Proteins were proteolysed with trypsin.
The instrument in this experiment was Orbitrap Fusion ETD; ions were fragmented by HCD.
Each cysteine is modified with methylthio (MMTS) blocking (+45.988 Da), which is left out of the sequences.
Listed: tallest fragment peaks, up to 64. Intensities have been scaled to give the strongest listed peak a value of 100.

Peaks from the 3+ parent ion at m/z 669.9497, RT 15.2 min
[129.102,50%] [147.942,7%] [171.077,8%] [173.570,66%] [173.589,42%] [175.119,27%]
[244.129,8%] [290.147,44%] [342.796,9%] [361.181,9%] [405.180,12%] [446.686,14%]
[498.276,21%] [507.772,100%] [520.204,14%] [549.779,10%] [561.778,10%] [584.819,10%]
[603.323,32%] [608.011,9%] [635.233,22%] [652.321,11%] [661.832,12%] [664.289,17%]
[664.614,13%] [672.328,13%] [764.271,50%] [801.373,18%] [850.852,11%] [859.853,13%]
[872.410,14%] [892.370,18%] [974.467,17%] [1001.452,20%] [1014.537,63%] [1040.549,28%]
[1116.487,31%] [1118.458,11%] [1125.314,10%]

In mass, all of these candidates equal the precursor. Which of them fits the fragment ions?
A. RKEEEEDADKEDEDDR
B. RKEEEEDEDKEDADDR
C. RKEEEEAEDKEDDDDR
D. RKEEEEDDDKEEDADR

The answer is C. The b and y ions that match come to 6 for A, 6 for B, 14 for C and 6 for D.

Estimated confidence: very strong
Matched peaks: 175.119 -> y1; 290.147 -> y2; 405.180 -> y3; 446.686 -> y7++; 520.204 -> y4; 635.233 -> y5; 672.328 -> b5; 764.271 -> y6; 801.373 -> b6; 850.852 -> b14-H2O++; 859.853 -> b14++; 872.410 -> b7; 892.370 -> y7; 1001.452 -> b8; 1116.487 -> b9